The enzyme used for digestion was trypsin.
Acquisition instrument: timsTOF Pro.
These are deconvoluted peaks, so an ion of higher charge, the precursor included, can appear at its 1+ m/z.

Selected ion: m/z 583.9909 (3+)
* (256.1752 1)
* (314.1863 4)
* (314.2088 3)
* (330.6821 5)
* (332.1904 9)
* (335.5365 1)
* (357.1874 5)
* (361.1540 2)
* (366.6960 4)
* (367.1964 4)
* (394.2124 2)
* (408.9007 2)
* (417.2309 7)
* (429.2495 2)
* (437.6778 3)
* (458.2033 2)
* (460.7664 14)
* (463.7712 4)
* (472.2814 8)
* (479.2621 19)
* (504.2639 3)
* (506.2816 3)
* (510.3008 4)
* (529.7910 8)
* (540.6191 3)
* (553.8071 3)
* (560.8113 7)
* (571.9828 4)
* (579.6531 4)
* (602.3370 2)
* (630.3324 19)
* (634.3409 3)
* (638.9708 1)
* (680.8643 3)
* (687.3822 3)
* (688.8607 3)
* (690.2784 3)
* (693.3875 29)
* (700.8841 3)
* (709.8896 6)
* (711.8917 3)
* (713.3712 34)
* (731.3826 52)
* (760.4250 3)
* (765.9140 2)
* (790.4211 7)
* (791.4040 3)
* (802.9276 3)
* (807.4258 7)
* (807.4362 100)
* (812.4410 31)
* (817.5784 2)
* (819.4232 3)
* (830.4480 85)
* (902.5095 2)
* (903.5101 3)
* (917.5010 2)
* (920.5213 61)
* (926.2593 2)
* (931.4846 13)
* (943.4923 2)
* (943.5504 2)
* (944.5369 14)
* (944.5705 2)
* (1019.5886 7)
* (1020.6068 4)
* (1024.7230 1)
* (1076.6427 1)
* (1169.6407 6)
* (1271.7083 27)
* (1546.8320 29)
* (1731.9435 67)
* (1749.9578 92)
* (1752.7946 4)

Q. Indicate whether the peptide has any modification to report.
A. Yes; hydroxyisobutyrylation on K11.

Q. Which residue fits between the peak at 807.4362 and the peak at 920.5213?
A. For a gap of 113.0851, the match is leucine or isoleucine (L/I), with residue mass 113.0841.

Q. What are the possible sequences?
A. RVPGGYTVINK(+86.04)FQGK, probability 90%

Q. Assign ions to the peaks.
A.
256.18 → b2
314.21 → internal-TVI
332.19 → y3
357.19 → b7-H2O^2+
460.77 → y7^2+
479.26 → y4
510.30 → y8^2+
560.81 → y9^2+
602.34 → a6
630.33 → b6
693.39 → y5
700.88 → b12-H2O^2+
709.89 → b12^2+
713.37 → b7-H2O
731.38 → b7
790.42 → y6-NH3
807.44 → y6
812.44 → b8-H2O
830.45 → b8
903.51 → y7-NH3
920.52 → y7
943.55 → b9
1019.59 → y8
1271.71 → b11
1546.83 → b13
1749.96 → parent

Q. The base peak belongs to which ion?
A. The peak at m/z 807.4362 comes from y6, that is, the last 6 residues (NKFQGK), charge 1+.